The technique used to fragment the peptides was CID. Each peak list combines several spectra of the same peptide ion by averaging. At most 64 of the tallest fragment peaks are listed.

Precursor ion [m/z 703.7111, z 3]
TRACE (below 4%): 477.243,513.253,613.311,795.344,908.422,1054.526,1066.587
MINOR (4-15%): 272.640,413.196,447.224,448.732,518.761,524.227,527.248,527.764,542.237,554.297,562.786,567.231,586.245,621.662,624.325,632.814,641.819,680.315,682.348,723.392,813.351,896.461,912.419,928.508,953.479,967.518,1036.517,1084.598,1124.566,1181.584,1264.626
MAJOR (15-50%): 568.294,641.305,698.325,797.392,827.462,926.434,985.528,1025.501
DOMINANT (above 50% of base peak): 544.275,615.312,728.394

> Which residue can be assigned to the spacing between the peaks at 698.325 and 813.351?
Taking the difference yields 115.026, in agreement with aspartate (D), residue mass 115.027.

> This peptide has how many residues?
21 amino acid residues.

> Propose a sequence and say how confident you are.
LDPSEVGDIVVGTVLAPGSQR
Posterior probability: 99%

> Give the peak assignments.
ion	m/z
y5++	272.640
b4+	413.196
y4+	447.224
b5-H2O+	524.227
y5-NH3+	527.248
b5+	542.237
y5+	544.275
a6+	613.311
y6+	615.312
b6+	641.305
b7-H2O+	680.315
b7+	698.325
y7+	728.394
b8-H2O+	795.344
b8+	813.351
y8+	827.462
b9-H2O+	908.422
b9+	926.434
y9+	928.508
y10-H2O+	967.518
y10+	985.528
b10+	1025.501
y11-H2O+	1066.587
y11+	1084.598
b11+	1124.566
b12+	1181.584
b13-H2O+	1264.626

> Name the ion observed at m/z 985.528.
m/z 985.528 corresponds to y10+, i.e. the last 10 residues (GTVLAPGSQR), charge 1+.

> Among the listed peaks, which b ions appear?
b4, b5, b6, b7, b8, b9, b10, b11 and b12.